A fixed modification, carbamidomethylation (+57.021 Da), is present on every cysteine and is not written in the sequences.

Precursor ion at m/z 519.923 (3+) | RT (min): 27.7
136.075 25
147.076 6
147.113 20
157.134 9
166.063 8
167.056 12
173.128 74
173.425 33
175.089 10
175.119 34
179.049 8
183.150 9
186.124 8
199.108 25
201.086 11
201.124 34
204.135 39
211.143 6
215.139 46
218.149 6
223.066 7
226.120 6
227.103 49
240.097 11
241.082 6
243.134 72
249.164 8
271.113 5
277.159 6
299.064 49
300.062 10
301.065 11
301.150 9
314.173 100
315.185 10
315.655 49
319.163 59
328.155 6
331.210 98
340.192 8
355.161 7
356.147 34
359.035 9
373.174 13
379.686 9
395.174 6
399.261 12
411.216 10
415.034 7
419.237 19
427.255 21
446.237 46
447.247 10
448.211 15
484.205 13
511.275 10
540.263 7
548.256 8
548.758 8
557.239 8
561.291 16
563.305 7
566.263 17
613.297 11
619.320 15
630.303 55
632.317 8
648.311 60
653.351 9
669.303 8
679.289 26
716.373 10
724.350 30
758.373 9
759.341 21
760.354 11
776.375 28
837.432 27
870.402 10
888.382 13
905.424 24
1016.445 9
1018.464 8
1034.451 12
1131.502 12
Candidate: LEALPEEQW[Oxidation]DGVR
Estimated probability: 75%
Next best: none
Measured neutral mass: 1556.747 Da
Peaks accounted for: b3 = 314.173 | y3 = 331.210 | b2 = 243.134 | y5 = 648.311 | y5-H2O = 630.303 | y5-H2O++ = 315.655 | internal PE = 227.103 | a2 = 215.139 | y4 = 446.237 | y1 = 175.119 | internal PEE = 356.147 | y6 = 776.375 | internal PE-CO = 199.108 | y7 = 905.424 | b4 = 427.255 | y6-NH3 = 759.341 | y9++ = 566.263 | internal PEEQ = 484.205 | y7-NH3 = 888.382 | y8 = 1034.451 | a4 = 399.261 | y9 = 1131.502 | internal EA = 201.086 | y8-H2O = 1016.445 | y6-H2O++ = 379.686 | internal LP-CO = 183.150 | b6 = 653.351 | internal LP = 211.143

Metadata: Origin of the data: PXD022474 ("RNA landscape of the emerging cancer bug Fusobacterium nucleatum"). Source species: Fusobacterium nucleatum subsp. nucleatum ATCC 23726. Experimental condition: strain: ATCC 23726. For digestion, trypsin was used. Fragmentation by HCD; spectra measured on Orbitrap Fusion.